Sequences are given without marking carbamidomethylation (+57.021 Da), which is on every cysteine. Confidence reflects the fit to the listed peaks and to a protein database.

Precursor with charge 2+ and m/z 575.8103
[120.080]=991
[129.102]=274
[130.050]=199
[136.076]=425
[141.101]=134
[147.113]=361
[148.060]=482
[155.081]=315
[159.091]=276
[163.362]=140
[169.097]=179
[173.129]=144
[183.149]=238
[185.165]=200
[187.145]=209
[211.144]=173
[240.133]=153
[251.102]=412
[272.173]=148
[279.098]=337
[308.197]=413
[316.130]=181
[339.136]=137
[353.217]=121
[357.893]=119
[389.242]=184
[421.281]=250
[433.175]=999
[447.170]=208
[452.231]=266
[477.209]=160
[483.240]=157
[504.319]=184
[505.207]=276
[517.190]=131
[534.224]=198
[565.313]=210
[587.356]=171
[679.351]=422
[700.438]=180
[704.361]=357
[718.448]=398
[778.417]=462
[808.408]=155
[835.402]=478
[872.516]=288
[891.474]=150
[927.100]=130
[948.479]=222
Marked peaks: 148.060 y1 +E | 279.098 y2 +M | 433.175 y4 +PG | 534.224 y5 +T | 211.144 b2 +LP | 308.197 b3 +P | 421.281 b4 +L | 718.448 b7 +PVT | 872.516 b9 +PG | 130.050 y1-18 | 700.438 b7-18 | 183.149 a2 | 504.319 int(PPLPV)
Proposed sequence: LPPLPVTPGME
Est. probability: 99%
Next best: none in contention
Mods: none
Elemental formula: C53H87N11O15S
Precursor mass error: -3.8 ppm
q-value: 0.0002
Protein match: Synaptic vesicle membrane protein VAT-1 homolog (A0A8C2LCW7)
Residues: 116-126
Organism: Cricetulus griseus
Neutral mass: 1149.606 Da
Specificity: one end was not made by the enzyme

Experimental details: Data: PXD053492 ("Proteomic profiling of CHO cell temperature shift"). The sample originates from Cricetulus griseus. Sample conditions: strain: CHO-K1 (monoclonal antibody producing); material: cells; medium: SFM-II; treatment: temperature shift to 31 °C. The peptides result from digestion with trypsin. Instrument used: Orbitrap Eclipse. Fragmentation used: HCD.